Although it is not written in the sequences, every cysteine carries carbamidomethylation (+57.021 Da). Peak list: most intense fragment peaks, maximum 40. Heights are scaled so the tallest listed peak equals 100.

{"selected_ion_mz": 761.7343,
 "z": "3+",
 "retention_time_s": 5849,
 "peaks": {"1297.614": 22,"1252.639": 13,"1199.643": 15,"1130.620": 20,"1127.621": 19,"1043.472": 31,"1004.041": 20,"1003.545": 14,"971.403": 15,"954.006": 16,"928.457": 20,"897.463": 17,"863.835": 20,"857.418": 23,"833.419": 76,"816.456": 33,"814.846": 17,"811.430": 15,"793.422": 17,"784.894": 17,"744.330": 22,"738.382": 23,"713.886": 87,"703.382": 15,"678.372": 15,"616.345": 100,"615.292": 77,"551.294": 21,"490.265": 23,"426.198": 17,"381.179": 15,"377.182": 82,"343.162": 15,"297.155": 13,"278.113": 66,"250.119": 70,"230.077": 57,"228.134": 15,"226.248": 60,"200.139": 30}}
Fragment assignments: {"381.18": "y3", "615.29": "y5", "744.33": "y6", "857.42": "y7", "928.46": "y8", "1043.47": "y9", "784.89": "y14(2+)", "833.42": "y15(2+)", "897.46": "y16(2+)", "954.01": "y17(2+)", "1003.55": "y18(2+)", "278.11": "b2", "377.18": "b3", "490.27": "b4", "1127.62": "b10", "678.37": "b12(2+)", "713.89": "b13(2+)", "551.29": "y5-CH4SO", "793.42": "y7-CH4SO", "250.12": "a2", "1004.04": "y18(2+) isotope"}
Possible identities:
- NYVLKPPPFALDALEPHM(+15.99)SK, 0.99
Mods: oxidation on M18
Monoisotopic mass: 2282.1769 Da
Precursor error: +1.8 ppm
Observed mass: 2282.181 Da
Termini: one end was not made by the enzyme
Residues the ladder does not order: N1-Y2, P7-A10, P16-H17, M18-K20

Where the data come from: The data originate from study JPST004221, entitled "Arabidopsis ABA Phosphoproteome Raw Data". The biological material was derived from Arabidopsis thaliana. Experimental condition: strain: Col-0; genotype: wild type; material: shoot; treatment: abscisic acid (ABA); dose: 50 µM; time: 90 min; extract: phosphopeptide enrichment (HAMMOC). Protease for the digest: trypsin. Setup: Q Exactive, HCD.